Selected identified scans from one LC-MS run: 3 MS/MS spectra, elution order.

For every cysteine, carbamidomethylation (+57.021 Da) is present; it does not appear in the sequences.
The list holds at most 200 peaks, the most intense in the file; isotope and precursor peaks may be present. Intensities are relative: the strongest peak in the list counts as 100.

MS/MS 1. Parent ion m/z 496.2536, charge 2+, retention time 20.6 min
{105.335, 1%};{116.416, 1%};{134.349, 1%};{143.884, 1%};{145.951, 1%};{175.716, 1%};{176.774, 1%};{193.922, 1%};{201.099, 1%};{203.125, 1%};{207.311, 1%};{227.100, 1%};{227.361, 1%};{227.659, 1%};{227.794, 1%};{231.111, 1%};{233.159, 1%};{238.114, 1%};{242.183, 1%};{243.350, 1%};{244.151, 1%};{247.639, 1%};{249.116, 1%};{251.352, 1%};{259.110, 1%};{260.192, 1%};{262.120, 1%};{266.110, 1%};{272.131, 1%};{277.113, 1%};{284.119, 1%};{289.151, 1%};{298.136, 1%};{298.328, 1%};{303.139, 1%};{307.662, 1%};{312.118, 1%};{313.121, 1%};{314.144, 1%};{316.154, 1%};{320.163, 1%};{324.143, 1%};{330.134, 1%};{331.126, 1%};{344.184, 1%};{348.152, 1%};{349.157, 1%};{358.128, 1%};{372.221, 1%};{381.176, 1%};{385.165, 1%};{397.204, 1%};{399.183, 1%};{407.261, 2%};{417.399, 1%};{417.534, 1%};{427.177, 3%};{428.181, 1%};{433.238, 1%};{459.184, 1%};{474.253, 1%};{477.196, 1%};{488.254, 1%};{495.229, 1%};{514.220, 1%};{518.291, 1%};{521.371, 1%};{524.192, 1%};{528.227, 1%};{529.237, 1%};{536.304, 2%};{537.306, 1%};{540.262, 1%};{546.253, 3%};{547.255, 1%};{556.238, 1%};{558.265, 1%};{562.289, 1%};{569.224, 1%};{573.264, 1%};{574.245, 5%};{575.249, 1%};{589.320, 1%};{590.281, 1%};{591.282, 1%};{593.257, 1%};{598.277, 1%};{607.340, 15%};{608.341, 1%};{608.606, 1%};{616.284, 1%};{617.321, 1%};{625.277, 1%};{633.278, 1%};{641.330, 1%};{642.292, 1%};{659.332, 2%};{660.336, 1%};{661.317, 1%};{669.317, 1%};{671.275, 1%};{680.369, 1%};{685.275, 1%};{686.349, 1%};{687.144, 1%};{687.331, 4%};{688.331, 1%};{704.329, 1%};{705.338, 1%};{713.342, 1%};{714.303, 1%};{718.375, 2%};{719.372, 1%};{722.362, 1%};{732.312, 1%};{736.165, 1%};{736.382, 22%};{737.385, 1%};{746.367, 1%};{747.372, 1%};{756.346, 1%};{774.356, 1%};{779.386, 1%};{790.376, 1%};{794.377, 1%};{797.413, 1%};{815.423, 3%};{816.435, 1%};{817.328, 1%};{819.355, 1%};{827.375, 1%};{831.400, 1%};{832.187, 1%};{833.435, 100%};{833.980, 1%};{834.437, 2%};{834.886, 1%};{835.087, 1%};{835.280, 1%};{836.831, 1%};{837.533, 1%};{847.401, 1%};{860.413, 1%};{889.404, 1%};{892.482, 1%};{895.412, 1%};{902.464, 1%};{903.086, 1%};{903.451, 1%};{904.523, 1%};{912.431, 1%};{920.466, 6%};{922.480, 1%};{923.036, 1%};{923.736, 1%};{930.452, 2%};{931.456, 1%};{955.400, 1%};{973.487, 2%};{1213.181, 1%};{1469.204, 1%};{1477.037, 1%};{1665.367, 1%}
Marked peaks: internal-PE (227.100), b3-H2O (238.114), y2-H2O (242.183), y2 (260.192), internal-PEA (298.136), internal-AEF (348.152), internal-AEF+i (349.157), b4 (385.165), y3 (407.261), internal-PEAE (427.177), internal-PEAE+i (428.181), internal-EAEF (477.196), y4-H2O (518.291), y4 (536.304), y4+i (537.306), internal-PEAEF (574.245), internal-PEAEF+i (575.249), y5 (607.340), y5+i (608.341), internal-PEAEFL (687.331), internal-PEAEFL+i (688.331), b7-H2O (714.303), y6-H2O (718.375), y6-H2O+i (719.372), b7 (732.312), y6 (736.382), y6+i (737.385), y7-H2O (815.423), y7 (833.435), y7+i (834.437), y8 (920.466)
Best candidate: ASPEAEFLK
Probability: 99%
Calculated mass: 990.5022 Da
Share of listed intensity explained: 86%
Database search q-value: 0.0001
Protein: NAD(P)-binding protein (PDIGIT_LOCUS2719, A0A9W4XR56)
Species: Periconia digitata

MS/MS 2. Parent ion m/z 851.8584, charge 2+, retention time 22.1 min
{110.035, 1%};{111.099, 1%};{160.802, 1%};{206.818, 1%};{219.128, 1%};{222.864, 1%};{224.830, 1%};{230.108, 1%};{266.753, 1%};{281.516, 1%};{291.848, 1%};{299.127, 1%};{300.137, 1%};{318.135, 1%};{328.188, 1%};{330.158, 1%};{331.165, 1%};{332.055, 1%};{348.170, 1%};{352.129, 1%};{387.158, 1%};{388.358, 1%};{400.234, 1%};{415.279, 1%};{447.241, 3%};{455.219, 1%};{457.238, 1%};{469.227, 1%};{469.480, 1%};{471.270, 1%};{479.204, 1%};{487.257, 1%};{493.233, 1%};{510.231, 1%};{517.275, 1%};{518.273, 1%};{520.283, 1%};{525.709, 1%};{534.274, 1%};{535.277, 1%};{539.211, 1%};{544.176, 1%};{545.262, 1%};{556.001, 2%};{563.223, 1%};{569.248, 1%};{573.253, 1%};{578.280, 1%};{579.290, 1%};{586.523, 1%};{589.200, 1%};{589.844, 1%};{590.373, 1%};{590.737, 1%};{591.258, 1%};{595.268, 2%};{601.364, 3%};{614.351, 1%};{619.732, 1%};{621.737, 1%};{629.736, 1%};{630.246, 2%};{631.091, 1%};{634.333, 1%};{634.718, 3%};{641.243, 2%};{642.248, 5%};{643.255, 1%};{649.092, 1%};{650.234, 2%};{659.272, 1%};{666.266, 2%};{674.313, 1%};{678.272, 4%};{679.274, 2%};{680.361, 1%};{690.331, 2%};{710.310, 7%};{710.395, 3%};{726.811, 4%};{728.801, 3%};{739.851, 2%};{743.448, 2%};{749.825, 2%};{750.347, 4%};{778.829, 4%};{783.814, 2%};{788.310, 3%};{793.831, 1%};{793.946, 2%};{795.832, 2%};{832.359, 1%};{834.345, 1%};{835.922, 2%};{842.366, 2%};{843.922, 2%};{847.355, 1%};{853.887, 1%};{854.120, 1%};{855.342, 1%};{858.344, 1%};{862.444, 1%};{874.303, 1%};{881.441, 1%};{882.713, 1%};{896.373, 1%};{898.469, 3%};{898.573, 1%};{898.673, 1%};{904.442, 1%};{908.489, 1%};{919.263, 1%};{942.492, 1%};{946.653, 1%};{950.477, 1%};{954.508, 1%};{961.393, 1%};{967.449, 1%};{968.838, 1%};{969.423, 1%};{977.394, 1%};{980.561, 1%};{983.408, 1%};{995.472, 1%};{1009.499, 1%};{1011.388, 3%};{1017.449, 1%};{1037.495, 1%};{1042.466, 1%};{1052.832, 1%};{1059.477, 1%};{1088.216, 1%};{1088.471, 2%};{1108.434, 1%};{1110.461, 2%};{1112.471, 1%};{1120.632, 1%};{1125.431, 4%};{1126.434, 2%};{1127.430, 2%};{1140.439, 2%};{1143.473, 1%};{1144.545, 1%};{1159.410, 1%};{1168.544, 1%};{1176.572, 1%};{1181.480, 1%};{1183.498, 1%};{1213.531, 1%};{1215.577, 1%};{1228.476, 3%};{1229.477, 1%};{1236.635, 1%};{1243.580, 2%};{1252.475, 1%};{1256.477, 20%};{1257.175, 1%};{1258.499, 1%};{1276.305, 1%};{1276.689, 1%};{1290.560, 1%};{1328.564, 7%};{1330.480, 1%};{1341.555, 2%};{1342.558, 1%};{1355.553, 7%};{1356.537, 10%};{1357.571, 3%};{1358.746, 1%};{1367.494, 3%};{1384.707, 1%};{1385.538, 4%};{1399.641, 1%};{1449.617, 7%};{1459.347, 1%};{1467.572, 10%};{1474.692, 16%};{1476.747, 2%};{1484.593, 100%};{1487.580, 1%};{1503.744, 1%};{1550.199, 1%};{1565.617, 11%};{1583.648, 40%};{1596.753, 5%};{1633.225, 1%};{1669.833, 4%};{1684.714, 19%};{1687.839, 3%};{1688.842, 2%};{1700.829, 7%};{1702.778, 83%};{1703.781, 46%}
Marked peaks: b2-H2O (219.128), y3-H2O (330.158), y3 (348.170), y4 (447.241), b11(2+) (563.223), y5 (578.280), b6 (595.268), b12-H2O(2+) (619.732), y6-H2O (674.313), b13(2+) (678.272), b7 (710.310), b15-NH3(2+) (783.814), y15-NH3(2+) (793.831), b9 (896.373), b10 (1011.388), y10 (1108.434), b11 (1125.431), b11+i (1126.434), b11+2i (1127.430), a12 (1228.476), a12+i (1229.477), b12 (1256.477), b13 (1355.553), b14-NH3 (1467.572), b14 (1484.593), b15-H2O (1565.617), b15 (1583.648)
Best candidate: VHDGSVDGEDNMVEVT
Probability: 99%
Calculated mass: 1701.7152 Da
Share of listed intensity explained: 39%
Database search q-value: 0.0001
Protein: ubiquitinyl hydrolase 1 (PDIGIT_LOCUS10732, A0A9W4ULP4)
Species: Periconia digitata

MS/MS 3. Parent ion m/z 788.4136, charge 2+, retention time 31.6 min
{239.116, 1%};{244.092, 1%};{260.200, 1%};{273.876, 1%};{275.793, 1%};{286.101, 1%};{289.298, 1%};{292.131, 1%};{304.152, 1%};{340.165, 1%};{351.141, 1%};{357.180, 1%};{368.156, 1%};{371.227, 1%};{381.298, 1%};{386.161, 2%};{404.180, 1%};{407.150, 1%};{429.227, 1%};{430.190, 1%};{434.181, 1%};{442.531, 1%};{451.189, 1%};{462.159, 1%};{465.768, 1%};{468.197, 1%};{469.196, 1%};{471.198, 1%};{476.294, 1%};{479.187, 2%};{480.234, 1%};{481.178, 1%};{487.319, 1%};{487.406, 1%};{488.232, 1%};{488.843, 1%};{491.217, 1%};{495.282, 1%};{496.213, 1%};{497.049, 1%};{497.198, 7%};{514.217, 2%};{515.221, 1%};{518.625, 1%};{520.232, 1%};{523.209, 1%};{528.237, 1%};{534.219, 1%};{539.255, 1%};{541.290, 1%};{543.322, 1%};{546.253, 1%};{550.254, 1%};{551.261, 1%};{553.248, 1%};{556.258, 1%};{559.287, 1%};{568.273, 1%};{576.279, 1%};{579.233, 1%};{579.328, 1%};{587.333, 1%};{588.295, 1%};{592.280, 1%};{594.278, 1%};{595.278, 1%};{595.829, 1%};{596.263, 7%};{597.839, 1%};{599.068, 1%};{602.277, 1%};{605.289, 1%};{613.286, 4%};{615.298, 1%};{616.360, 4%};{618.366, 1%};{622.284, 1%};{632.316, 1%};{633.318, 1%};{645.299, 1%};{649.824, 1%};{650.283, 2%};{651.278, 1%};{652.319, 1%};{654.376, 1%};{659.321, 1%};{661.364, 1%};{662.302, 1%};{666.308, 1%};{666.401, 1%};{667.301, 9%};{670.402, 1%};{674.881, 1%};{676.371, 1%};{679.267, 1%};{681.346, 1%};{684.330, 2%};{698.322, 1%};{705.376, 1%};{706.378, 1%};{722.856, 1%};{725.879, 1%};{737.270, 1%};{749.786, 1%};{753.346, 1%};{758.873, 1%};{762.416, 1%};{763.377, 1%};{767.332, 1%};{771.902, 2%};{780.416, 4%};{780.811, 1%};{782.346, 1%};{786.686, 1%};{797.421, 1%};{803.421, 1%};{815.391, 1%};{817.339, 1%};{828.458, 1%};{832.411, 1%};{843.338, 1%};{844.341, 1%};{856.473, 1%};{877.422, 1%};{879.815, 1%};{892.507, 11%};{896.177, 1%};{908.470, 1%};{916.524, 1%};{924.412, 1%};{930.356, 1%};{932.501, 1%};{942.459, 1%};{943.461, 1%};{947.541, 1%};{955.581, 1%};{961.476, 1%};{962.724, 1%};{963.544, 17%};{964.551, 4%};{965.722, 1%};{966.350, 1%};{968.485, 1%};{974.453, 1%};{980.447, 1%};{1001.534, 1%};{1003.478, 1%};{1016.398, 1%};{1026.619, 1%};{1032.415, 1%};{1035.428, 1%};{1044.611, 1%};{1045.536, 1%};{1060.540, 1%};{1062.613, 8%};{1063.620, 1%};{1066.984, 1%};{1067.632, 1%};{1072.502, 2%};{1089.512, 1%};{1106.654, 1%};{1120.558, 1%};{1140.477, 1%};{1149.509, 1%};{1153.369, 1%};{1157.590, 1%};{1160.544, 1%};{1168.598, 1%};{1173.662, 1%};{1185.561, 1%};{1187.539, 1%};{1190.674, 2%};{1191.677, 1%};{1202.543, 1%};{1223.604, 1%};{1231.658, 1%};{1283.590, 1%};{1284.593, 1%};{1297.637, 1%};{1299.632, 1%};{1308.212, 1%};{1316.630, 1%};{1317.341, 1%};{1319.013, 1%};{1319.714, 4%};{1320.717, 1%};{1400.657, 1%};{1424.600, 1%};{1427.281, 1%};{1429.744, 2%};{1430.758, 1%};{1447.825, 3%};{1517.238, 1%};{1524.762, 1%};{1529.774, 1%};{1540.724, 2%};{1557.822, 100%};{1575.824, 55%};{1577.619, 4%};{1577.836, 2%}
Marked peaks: b2-H2O (239.116), y2 (260.200), b3-H2O (368.156), b3 (386.161), internal-YEN (407.150), y4 (487.319), b4-H2O (496.213), b4-NH3 (497.198), b4 (514.217), b4+i (515.221), y10-NH3(2+) (587.333), y10(2+) (595.829), b5-NH3 (596.263), b5 (613.286), y5 (616.360), b6-H2O (666.308), b6-NH3 (667.301), b6 (684.330), y6-NH3 (762.416), b7 (797.421), y7 (892.507), b8-H2O (942.459), b8-NH3 (943.461), y8 (963.544), y8+i (964.551), y9-H2O (1044.611), y9 (1062.613), y9+i (1063.620), b9-NH3 (1072.502), b9 (1089.512), y10-NH3 (1173.662), b10-H2O (1185.561), y10 (1190.674), y10+i (1191.677), b11-NH3 (1299.632), b11 (1316.630), y11 (1319.714), y11+i (1320.717), b12 (1429.744), b12+i (1430.758), p (1575.824)
Best candidate: QQEQVALYENLIK
Probability: 99%
Calculated mass: 1574.8304 Da
Share of listed intensity explained: 46%
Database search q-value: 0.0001
Protein: Importin N-terminal domain-containing protein (PDIGIT_LOCUS13461, A0A9W4USR1)
Species: Periconia digitata

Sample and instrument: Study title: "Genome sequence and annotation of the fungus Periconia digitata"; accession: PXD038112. The sample under study is from Periconia digitata. The sample: strain: Y3 (CNCM I-4278); material: mycelium. The proteins underwent trypsin digestion. The data come from timsTOF Pro.